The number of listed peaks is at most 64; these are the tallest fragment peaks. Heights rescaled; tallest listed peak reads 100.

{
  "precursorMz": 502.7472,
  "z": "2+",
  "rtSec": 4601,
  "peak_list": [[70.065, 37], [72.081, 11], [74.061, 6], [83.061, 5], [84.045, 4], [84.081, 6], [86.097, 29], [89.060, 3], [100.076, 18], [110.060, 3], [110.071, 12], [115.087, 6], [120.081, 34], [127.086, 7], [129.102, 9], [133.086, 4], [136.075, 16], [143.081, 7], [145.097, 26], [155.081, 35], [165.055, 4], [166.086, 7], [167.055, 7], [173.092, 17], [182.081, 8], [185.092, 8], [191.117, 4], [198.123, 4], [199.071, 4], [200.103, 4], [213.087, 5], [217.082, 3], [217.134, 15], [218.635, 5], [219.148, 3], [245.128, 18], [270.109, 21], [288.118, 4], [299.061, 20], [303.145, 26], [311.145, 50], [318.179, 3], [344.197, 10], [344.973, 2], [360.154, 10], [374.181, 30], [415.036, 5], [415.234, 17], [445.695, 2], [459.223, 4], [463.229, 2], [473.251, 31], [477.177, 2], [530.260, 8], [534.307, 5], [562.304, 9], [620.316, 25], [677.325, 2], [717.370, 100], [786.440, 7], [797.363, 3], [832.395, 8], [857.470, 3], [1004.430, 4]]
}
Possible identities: {"ATDPFVAFH": "99%"}
Chemical formula: C48H65N11O13
Monoisotopic mass: 1003.4763 Da
Precursor error: +3.5 ppm
Share of listed intensity explained: 65%
Bond coverage: 6 of 8
Residues the ladder does not order: A1-T2, F8-H9
Fragment assignments:
- 303.145: y2
- 374.181: y3
- 473.251: y4
- 620.316: y5
- 717.370: y6
- 832.395: y7
- 173.092: b2
- 288.118: b3
- 155.081: b2-H2O
- 270.109: b3-H2O
- 145.097: a2
- 185.092: int DP-CO
- 199.071: int TD-H2O
- 213.087: int DP
- 217.082: int TD
- 217.134: int PF-CO
- 245.128: int PF
- 318.179: int FVA
- 344.197: int PFV
- 360.154: int DPF
- 415.234: int PFVA
- 459.223: int DPFV
- 562.304: int PFVAF
- 70.065: Imm-P
- 72.081: Imm-V
- 74.061: Imm-T
- 110.071: Imm-H
- 120.081: Imm-F

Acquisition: Organism of origin: Homo sapiens. Conditions of this sample: extract: MHC class I immunoprecipitated peptides. Digestion protocol: none (no protease). Measurements were performed with orbitrap as the instrument.